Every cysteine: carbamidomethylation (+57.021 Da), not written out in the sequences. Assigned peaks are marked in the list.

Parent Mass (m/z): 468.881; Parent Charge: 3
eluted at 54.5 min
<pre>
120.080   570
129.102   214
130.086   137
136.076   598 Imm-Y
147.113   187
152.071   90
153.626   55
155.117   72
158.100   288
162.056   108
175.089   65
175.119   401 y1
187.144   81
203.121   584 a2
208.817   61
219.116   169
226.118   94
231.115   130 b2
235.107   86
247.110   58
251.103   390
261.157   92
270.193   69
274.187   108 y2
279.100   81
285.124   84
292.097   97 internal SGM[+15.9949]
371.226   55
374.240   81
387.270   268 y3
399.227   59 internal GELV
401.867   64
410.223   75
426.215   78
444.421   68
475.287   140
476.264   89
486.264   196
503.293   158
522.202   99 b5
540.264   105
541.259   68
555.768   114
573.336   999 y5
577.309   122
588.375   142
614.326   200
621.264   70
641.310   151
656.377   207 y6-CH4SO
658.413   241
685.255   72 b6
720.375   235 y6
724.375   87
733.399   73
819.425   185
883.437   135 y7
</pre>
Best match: MVSGM[+15.9949]YM[+15.9949]GELVR
Confidence: likely, 70%
Alternative assignments: M[+15.9949]VSGMYM[+15.9949]GELVR, unlikely, 25%
The peaks do not settle the modification site.
From protein: Hexokinase-1 (Hk1, P17710)
Protein positions: 352-363
Observed mass: 1403.621 Da

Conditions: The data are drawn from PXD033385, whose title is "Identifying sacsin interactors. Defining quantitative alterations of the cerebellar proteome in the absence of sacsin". Species listed for the study: Homo sapiens and Mus musculus. Experimental condition: strain: C57BL/6; material: cerebellum; genotype: wild type; extract: whole tissue lysate (8 M urea); method: Orbitrap Exploris 480. The digesting enzyme was trypsin. Fragmentation used: HCD.